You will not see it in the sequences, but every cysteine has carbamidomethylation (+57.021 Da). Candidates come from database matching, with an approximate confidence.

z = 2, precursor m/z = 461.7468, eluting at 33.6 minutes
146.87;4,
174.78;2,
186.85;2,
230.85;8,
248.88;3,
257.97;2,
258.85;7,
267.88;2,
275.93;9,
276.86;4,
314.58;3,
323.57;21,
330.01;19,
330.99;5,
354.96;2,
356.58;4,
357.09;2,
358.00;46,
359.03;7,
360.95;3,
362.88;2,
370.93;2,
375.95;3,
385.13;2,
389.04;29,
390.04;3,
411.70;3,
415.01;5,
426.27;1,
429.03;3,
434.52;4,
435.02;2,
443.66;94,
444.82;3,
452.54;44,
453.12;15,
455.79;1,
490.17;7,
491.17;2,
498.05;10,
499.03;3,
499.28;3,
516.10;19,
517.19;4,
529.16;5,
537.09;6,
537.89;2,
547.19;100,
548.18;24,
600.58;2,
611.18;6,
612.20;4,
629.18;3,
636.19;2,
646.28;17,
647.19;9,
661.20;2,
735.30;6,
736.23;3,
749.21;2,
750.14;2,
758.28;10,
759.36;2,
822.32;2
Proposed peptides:
* EFVGTLEK	0.99
Mods: none
Matched intensity: 57%
Precursor neutral mass: 921.479 Da
Stretches of unproven order: E1-F2
Peak identities: 146.87 is y1, 275.93 is y2, 389.04 is y3, 490.17 is y4, 547.19 is y5, 646.28 is y6, 323.57 is y6^2+, 375.95 is b3, 529.16 is y5-H2O, 358.00 is b3-H2O, 415.01 is b4-H2O, 516.10 is b5-H2O, 758.28 is b7-H2O, 452.54 is prec-H2O^2+, 390.04 is y3 M+1, 491.17 is y4 M+1, 517.19 is b5-H2O M+1, 548.18 is y5 M+1, 759.36 is b7-H2O M+1

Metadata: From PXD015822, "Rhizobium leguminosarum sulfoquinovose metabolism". Species sampled: Rhizobium cf. leguminosarum. Cleavage enzyme: trypsin. Fragmentation by CID; spectra measured on LTQ Orbitrap Elite. MS2 resolution: low (0.5 m/z tolerance).